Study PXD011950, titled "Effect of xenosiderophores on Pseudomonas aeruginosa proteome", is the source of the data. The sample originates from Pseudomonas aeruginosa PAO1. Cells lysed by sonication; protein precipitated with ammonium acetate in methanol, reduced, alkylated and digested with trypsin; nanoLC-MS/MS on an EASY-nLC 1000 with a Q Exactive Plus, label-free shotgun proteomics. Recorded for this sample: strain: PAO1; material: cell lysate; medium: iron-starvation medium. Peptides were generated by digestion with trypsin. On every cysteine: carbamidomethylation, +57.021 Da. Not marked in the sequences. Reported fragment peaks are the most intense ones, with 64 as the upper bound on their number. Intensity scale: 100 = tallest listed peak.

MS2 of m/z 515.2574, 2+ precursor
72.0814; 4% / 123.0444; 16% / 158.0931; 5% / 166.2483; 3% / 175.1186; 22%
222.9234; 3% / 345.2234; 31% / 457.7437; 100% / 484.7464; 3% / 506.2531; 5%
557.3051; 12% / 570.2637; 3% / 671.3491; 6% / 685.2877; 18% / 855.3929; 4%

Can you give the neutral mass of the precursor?
1028.500 Da. Working: subtract the proton mass 1.00728 from the m/z, then multiply by 2.

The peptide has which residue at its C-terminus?
Arginine, symbol R.

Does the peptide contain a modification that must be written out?
None.

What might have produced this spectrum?
DSRNPDVAR - secure

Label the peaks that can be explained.
72.0814,immonium V
158.0931,y1-NH3
175.1186,y1
345.2234,y3
457.7437,y8^2+
506.2531,precursor-H2O^2+
557.3051,y5
570.2637,b5
671.3491,y6
685.2877,b6
855.3929,b8

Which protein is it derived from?
Probable amino acid-binding protein (PA3858, Q9HXE8), residues 268 to 276.

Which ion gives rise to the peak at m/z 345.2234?
The peak at m/z 345.2234 belongs to y3, i.e. the last 3 residues (VAR), charge 1+.